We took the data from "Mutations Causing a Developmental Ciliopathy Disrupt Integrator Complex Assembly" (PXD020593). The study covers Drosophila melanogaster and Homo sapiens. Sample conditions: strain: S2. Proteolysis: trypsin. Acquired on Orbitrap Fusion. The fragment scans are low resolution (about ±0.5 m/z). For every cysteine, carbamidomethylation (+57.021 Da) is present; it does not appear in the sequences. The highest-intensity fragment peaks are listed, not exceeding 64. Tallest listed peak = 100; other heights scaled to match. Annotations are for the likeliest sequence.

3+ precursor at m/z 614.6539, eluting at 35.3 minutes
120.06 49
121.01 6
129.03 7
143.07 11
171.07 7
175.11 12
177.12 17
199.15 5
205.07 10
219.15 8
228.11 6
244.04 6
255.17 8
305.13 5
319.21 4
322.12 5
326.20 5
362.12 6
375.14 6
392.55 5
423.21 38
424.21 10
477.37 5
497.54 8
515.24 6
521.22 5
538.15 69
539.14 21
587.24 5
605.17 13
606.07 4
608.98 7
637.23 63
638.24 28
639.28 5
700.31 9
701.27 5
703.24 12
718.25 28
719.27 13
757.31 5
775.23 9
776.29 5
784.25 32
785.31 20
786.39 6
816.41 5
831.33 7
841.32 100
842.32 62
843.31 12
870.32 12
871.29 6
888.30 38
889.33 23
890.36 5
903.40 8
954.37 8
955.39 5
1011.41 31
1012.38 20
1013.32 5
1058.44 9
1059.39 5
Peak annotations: [(841.32, "y7"), (538.15, "y4"), (637.23, "y5"), (842.32, "y7 13C"), (120.06, "imm(F)"), (423.21, "y3"), (888.30, "b8"), (784.25, "y6"), (1011.41, "y9"), (718.25, "b6"), (638.24, "y5 13C"), (889.33, "b8 13C"), (539.14, "y4 13C"), (785.31, "y6 13C"), (1012.38, "y9 13C"), (605.17, "b5"), (719.27, "b6 13C"), (175.11, "y1"), (870.32, "b8-H2O"), (424.21, "y3 13C"), (1058.44, "b10"), (700.31, "b6-H2O"), (954.37, "y8"), (831.33, "b7"), (375.14, "b3"), (244.04, "b2"), (955.39, "y8 13C"), (1059.39, "b10 13C"), (587.24, "b5-H2O"), (305.13, "y2-NH3"), (322.12, "y2"), (319.21, "y5^2"), (606.07, "b5 13C")]
Best hit: DKMTELLGLGFVDTFR
Confidence: 99%
Molecular formula: C83H132N20O25S
Calculated mass: 1840.9393 Da
Precursor mass error: +0.3 ppm
Intensity explained: 78%
Bond coverage: 13 of 15
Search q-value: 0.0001
Precursor neutral mass: 1840.940 Da
Residues whose order the peaks leave open: D1-K2, T4-E5